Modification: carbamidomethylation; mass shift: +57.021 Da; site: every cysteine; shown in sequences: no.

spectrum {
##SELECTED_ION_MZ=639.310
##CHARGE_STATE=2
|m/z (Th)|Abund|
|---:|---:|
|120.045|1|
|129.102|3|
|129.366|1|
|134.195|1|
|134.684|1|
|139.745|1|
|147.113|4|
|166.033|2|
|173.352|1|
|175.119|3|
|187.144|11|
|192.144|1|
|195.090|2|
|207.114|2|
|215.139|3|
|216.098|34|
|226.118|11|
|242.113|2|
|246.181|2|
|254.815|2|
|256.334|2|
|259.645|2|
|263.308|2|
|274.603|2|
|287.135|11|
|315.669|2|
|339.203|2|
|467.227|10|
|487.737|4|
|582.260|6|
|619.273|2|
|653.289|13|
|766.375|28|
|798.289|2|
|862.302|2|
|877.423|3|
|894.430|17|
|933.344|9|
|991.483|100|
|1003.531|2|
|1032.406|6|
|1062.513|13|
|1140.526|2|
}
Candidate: TNAPQLADYER
Assignment confidence: 99%
Mods: none; Elemental formula: C54H84N16O20; Monoisotopic mass: 1276.6048 Da; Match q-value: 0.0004; Organism: Trichoplusia ni; Residues whose order the peaks leave open: T1-N2, Y9-E10
Marked peaks:
175.119  y1
216.098  b2
226.118  int. PQ
287.135  b3
339.203  int. PQL
467.227  y3
487.737  y8-NH3^2+
582.260  y4
653.289  y5
766.375  y6
894.430  y7
991.483  y8
1062.513  y9

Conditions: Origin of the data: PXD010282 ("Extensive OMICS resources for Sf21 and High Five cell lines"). Organisms in this study: Spodoptera frugiperda and Trichoplusia ni. Sample conditions: strain: High Five; material: cells; extract: tryptic peptides, high pH reversed-phase prefractionated; method: MaxQuant Andromeda peak list, HCD FTMS. The proteins were cleaved with trypsin. These are deconvoluted peaks, so an ion of higher charge, the precursor included, can appear at its 1+ m/z.